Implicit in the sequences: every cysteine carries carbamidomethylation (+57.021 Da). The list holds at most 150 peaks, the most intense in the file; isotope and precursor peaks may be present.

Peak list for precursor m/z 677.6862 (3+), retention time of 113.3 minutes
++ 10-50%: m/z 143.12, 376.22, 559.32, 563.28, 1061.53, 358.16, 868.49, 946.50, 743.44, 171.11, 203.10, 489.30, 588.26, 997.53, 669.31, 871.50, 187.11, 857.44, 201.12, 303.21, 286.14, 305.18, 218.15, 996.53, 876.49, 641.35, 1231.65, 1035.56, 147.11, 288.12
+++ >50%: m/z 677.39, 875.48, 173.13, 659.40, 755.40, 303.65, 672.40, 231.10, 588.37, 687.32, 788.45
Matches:
1. TEIEDVIGLDASEAVLASAK - 0.99
Mods: none
Mass error: -2.5 ppm
Matched intensity: 48%
Cleavages seen: 12 of 19
From protein: Elongation factor 4 (lepA, Q8DTF3)
Location: 154-173
Species: Streptococcus mutans
Observed mass: 2030.037 Da
Order taken from the database: T1-E2, I3-V6, G8-A11
Ion assignments:
* 147.11 = y1
* 218.15 = y2
* 305.18 = y3
* 376.22 = y4
* 489.30 = y5
* 588.37 = y6
* 659.40 = y7
* 788.45 = y8
* 875.48 = y9
* 1231.65 = y13
* 231.10 = b2
* 687.32 = b6
* 201.12 = y2-NH3
* 669.31 = b6-H2O
* 203.10 = a2
* 143.12 = int IG-CO
* 171.11 = int IG
* 286.14 = int GLD
* 288.12 = int ASE
* 358.16 = int IED

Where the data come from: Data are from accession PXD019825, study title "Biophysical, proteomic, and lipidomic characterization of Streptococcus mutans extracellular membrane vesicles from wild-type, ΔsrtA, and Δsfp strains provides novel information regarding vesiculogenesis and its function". Biological source: Streptococcus mutans serotype C. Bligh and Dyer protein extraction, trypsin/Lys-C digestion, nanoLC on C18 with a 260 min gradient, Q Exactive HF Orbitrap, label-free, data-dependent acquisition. Sample details: material: cytoplasmic membrane; medium: Terleckyj defined medium; genotype: srtA deletion. Proteolysis: trypsin. The mass spectrometer was Q Exactive HF.